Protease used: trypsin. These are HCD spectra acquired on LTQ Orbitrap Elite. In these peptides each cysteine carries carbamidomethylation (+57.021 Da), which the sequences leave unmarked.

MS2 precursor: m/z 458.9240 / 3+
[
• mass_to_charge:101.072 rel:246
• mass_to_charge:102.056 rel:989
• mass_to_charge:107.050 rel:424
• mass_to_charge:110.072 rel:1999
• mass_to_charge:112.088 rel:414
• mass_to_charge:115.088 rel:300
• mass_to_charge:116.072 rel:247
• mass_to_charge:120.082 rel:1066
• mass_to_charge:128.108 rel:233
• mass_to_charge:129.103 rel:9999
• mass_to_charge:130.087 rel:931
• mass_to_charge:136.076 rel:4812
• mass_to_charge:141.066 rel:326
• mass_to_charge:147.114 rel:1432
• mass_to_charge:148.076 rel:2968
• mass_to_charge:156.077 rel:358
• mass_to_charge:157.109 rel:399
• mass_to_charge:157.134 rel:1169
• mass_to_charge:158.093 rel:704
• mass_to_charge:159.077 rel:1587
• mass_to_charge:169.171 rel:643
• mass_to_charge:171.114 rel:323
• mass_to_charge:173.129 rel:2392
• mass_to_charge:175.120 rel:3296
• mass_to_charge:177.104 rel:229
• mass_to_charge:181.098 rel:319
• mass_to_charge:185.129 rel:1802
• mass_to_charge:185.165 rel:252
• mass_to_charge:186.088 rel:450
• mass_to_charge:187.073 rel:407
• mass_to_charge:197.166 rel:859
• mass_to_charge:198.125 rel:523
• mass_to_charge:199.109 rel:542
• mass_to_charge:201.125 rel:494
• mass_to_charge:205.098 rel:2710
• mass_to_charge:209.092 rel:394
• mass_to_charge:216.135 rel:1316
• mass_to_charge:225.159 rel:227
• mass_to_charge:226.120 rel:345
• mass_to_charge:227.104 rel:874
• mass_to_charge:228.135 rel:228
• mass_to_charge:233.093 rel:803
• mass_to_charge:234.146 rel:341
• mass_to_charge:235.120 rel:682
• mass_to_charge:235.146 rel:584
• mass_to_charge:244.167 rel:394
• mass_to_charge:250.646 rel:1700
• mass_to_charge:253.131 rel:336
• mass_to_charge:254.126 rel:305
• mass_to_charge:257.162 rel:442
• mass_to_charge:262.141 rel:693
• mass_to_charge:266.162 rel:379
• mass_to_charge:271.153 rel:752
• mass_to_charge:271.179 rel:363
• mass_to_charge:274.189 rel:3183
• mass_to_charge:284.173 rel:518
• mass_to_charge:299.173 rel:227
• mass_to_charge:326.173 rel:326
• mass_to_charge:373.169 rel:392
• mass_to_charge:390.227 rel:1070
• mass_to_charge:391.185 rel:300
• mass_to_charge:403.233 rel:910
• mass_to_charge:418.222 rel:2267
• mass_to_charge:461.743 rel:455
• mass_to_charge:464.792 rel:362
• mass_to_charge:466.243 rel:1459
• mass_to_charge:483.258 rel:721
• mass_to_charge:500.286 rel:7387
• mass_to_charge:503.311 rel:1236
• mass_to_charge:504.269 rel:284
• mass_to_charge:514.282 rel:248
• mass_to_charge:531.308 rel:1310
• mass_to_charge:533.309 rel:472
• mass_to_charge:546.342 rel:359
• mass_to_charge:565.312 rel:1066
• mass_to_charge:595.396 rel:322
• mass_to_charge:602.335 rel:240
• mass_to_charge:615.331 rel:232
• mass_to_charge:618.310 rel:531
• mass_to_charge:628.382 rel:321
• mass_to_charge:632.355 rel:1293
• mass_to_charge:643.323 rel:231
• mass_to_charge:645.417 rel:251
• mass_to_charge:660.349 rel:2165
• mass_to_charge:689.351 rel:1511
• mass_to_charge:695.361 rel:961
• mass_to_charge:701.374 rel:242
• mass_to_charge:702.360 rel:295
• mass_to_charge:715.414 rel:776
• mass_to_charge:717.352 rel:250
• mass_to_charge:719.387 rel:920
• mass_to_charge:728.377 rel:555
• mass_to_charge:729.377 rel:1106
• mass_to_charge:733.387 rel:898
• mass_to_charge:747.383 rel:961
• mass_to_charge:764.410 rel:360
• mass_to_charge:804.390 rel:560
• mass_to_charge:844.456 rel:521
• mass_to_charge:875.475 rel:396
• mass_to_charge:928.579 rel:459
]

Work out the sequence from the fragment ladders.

The precursor at m/z 458.9240, charge 3+, has a neutral mass of 1373.750 Da.

The y ions, taken from the C-terminus, build up from water plus a proton (19.018):
y1 175.120: +156.102 = R
y2 274.189: +99.069 = V
y3 403.233: +129.044 = E
y4 500.286: +97.053 = P
y5 628.382: +128.096 = K
y6 715.414: +87.032 = S
y7 844.456: +129.042 = E
Last y ion to whole peptide (MH+): 530.30 = an unresolved gap

b series, read from the N-terminus, beginning at a proton (1.007):
b2 271.153: +270.146 = a gap that could be N + R
b3 418.222: +147.069 = F
b4 531.308: +113.086 = L/I
b5 660.349: +129.041 = E
b6 747.383: +87.034 = S
b7 875.475: +128.092 = K

From these steps alone: {270.146}FLESKPEVR. Read L as L or I.

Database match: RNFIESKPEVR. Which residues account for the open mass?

RN weighs 270.144, for the gap of 270.146.
Its calculated mass is 1373.742 Da, and the precursor gives 1373.750.

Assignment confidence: high, 99%
Fragment matches:
- 102.056: imm(E)
- 112.088: imm(R-17)
- 120.082: imm(F)
- 157.109: y1-18
- 158.093: y1-17
- 175.120: y1
- 250.646: y4(2+)
- 254.126: b2-17
- 257.162: y2-17
- 271.153: b2
- 274.189: y2
- 326.173: int PEV
- 390.227: a3
- 403.233: y3
- 418.222: b3
- 483.258: y4-17
- 500.286: y4
- 503.311: a4
- 514.282: b4-17
- 531.308: b4
- 628.382: y5
- 632.355: a5
- 643.323: b5-17
- 660.349: b5
- 715.414: y6
- 719.387: a6
- 729.377: b6-18
- 747.383: b6
- 844.456: y7
- 875.475: b7